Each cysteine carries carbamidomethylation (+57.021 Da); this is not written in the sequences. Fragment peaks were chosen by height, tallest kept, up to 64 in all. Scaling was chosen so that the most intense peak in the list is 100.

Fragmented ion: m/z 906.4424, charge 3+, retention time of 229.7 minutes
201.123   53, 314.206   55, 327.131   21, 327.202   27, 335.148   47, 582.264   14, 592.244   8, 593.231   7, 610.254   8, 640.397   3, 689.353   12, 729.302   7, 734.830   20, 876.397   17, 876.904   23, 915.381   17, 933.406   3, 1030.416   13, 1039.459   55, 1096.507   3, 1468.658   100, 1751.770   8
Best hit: TVLVNLPDNPWPELVDWHAADCR
Reliability: 0.99
Mods: only the fixed ones | Formula: C122H181N33O36S | Monoisotopic mass: 2716.3068 Da | Precursor error: -0.5 ppm | Share of listed intensity explained: 93% | From protein: Hydrolase, haloacid dehalogenase-like family (PP_4761, Q88DR2) | Residues: 167-189 | Taxon: Pseudomonas putida
Peak identities:
201.123   53 = b2, 314.206   55 = b3, 327.131   21 = int(PDN), 327.202   27 = int(LVN), 335.148   47 = y2, 582.264   14 = unknown, 592.244   8 = y5, 593.231   7 = unknown, 610.254   8 = int(PDNPW), 640.397   3 = b6, 689.353   12 = unknown, 729.302   7 = y6, 734.830   20 = y12^2, 876.397   17 = y14^2, 876.904   23 = y14^2 13C, 915.381   17 = y7, 933.406   3 = y15^2, 1030.416   13 = y8, 1039.459   55 = y17^2, 1096.507   3 = unknown, 1468.658   100 = y12, 1751.770   8 = y14

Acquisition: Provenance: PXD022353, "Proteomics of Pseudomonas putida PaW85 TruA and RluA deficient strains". Organism(s): Pseudomonas putida KT2440. Recorded for this sample: strain: PaW85 (KT2440 isogenic); material: whole cells; genotype: rluA deletion; medium: M9 glucose + casamino acids; time: mid-log phase. The proteins had been digested by trypsin. Analysis was carried out on LTQ Orbitrap XL.